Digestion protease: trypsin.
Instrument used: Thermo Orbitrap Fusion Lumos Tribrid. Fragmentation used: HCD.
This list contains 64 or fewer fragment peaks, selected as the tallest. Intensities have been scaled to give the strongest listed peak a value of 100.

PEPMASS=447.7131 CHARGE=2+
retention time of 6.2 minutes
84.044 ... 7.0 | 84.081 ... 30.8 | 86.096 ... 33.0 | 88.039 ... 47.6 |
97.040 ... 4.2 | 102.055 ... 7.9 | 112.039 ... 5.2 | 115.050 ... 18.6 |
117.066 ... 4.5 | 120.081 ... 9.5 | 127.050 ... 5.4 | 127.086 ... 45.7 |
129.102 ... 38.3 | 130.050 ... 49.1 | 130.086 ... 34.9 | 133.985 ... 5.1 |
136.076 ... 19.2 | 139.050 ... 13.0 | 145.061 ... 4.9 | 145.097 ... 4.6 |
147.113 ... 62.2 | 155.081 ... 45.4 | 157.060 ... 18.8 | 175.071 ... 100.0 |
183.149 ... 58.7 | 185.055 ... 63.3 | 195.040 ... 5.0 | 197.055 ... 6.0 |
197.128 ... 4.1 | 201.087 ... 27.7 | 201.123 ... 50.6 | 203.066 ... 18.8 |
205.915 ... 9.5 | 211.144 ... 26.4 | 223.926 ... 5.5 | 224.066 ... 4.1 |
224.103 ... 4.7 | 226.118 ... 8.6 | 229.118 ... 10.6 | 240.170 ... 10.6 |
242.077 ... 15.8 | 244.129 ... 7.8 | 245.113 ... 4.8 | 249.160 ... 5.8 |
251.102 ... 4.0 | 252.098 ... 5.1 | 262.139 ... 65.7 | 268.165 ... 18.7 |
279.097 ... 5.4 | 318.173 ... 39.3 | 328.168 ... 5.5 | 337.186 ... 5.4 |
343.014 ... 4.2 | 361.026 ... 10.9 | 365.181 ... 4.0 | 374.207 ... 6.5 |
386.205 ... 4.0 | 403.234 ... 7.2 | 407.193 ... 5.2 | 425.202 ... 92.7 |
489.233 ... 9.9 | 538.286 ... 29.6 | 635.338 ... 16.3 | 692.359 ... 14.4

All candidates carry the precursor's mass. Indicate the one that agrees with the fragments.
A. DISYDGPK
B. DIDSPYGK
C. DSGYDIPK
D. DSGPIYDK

Option D.

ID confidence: 0.99
Fragment assignments:
imm(K-NH3): 84.081
imm(L/I): 86.096
a1: 88.039
int. SG-CO: 117.066
int. SG-H2O: 127.050
int. GP-CO: 127.086
y1-H2O: 129.102
y1-NH3: 130.086
imm(Y): 136.076
int. SG: 145.061
y1: 147.113
int. GP: 155.081
a2: 175.071
int. PI-CO: 183.149
b2-H2O: 185.055
b2: 203.066
int. PI: 211.144
b3-H2O: 242.077
y2-H2O: 244.129
y2-NH3: 245.113
int. YD-CO: 251.102
y2: 262.139
int. GPI: 268.165
int. YD: 279.097
y5++: 318.173
int. PIY: 374.207
y3-H2O: 407.193
y3: 425.202
int. PIYD: 489.233
y4: 538.286
y5: 635.338
y6: 692.359